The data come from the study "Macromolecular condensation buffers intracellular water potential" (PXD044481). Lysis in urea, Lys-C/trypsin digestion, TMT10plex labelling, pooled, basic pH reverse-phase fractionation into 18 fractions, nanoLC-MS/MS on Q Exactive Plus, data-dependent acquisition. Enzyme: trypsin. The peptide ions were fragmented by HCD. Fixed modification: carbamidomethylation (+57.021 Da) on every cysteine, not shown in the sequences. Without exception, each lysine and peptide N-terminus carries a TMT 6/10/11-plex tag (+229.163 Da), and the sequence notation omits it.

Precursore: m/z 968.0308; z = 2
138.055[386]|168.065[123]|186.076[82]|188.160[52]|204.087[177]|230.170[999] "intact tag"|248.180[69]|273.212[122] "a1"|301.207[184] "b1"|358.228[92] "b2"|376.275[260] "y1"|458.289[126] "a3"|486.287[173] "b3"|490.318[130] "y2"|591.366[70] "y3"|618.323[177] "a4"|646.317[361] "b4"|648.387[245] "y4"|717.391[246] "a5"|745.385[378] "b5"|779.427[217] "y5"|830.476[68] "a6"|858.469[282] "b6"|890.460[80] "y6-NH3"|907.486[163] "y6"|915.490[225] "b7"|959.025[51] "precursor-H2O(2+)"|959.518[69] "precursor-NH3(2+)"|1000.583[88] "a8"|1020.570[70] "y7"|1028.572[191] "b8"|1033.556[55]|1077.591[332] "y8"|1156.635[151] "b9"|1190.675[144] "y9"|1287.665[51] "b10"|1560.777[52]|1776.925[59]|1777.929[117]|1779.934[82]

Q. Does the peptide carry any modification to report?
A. No, none.

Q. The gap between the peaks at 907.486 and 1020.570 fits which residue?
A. Observed difference: 113.084. Matching residue: leucine or isoleucine (L/I). Residue mass: 113.084.

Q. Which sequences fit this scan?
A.
1. AGQCVIGLQMGTNK (confident, 99%)